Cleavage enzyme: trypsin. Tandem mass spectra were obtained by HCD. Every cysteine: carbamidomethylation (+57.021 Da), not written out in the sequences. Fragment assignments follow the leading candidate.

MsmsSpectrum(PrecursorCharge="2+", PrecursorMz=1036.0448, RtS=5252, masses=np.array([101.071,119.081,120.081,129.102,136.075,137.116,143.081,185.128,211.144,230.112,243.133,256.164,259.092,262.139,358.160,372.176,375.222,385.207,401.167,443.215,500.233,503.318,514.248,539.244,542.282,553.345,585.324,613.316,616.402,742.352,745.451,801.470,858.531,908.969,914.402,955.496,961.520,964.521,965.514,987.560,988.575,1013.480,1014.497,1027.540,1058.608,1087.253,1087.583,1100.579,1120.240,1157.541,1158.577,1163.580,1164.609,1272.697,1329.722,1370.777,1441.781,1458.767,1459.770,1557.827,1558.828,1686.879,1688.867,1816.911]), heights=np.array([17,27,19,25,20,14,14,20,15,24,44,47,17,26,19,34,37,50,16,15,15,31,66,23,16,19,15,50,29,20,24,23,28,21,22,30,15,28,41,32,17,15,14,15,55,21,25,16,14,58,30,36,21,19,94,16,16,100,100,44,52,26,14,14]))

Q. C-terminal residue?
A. That is lysine (K).

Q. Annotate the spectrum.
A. 129.102 -> y1-H2O, 143.081 -> b2, 185.128 -> int(AL), 243.133 -> int(LE), 256.164 -> b3, 259.092 -> int(EE), 262.139 -> y2, 358.160 -> int(EEV), 372.176 -> int(LEE), 375.222 -> y3, 385.207 -> b4, 401.167 -> int(VEGD), 443.215 -> int(ALEE), 503.318 -> y4, 514.248 -> b5, 585.324 -> a6, 613.316 -> b6, 616.402 -> y5, 742.352 -> b7, 745.451 -> y6, 858.531 -> y7, 914.402 -> b9, 987.560 -> y8, 1013.480 -> b10, 1027.540 -> p-NH3++, 1058.608 -> y9, 1272.697 -> y11, 1329.722 -> y12, 1458.767 -> y13, 1459.770 -> y13 isotope, 1557.827 -> y14, 1558.828 -> y14 isotope, 1686.879 -> y15

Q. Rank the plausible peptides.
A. AALEEVEGDVAELELKLDK
ID confidence: 99%
Next best: none

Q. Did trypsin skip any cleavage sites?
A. Number missed: 1, directly after K16.

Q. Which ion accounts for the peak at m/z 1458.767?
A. m/z 1458.767 = y13; the last 13 residues (EGDVAELELKLDK), charge 1+.

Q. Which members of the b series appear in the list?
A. b2, b3, b4, b5, b6, b7, b9 and b10.